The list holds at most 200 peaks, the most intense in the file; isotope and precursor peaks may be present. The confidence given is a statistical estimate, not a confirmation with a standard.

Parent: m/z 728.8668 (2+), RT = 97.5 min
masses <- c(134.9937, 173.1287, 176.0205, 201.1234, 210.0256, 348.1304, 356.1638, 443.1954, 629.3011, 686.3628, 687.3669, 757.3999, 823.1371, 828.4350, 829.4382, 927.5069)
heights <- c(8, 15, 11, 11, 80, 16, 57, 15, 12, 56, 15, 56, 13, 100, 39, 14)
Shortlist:
* C[+39.9949]VLSSVAAPVEWR, probability 70%
Annotated peaks: 686.3628 = y5 | 757.3999 = y6 | 828.4350 = y7 | 927.5069 = y8 | 356.1638 = b3 | 443.1954 = b4 | 629.3011 = b6 | 173.1287 = int LS-CO | 201.1234 = int LS | 687.3669 = y5 13C | 829.4382 = y7 13C

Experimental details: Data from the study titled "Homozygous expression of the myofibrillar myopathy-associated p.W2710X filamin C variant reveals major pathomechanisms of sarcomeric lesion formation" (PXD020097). Sample from Mus musculus. Sample details: material: soleus muscle fiber sarcoplasm, laser-microdissected; extract: tryptic digest. Digestion enzyme: trypsin. The spectra were recorded on Q Exactive.